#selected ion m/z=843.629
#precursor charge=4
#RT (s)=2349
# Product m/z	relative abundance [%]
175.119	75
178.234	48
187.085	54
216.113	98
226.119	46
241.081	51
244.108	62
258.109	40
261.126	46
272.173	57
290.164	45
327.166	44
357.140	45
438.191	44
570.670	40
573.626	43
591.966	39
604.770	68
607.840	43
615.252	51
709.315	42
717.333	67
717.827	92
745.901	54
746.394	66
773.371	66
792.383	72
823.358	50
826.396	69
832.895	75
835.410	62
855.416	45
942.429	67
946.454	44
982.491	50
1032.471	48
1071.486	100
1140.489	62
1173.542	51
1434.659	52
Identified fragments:
* 175.119 = y1+ +R
* 855.416 = y7+
* 942.429 = y8+ +S
* 1071.486 = y9+ +E
* 604.770 = y10++ +H
* 717.333 = y12++ +PQ
* 1032.471 = y18++
* 1140.489 = y20++ +SE
* 244.108 = b2+ +GW
* 615.252 = b6+
* 1434.659 = b15-H2O+
* 717.827 = b15-H2O++
* 216.113 = a2+
* 258.109 = int. EGA
Call: GWNEGALGGHLSESGVEEEPQHESGQHQTER
ID confidence: 90%
Other contenders: nothing close
PTMs: none
Chemical formula: C139H207N45O54
Theoretical neutral mass: 3370.4835 Da
Source protein: Raftlin-2 (Rftn2, Q8CHX7)
Measured neutral mass: 3370.487 Da

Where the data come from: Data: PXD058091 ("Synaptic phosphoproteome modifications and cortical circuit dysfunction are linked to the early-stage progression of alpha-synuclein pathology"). Species of origin: Mus musculus. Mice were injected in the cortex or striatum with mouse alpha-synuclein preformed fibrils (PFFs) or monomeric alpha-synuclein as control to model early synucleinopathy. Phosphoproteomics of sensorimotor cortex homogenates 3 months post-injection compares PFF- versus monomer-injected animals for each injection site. enzyme=trypsin. Precursors were fragmented using HCD; instrument: Orbitrap Fusion Lumos.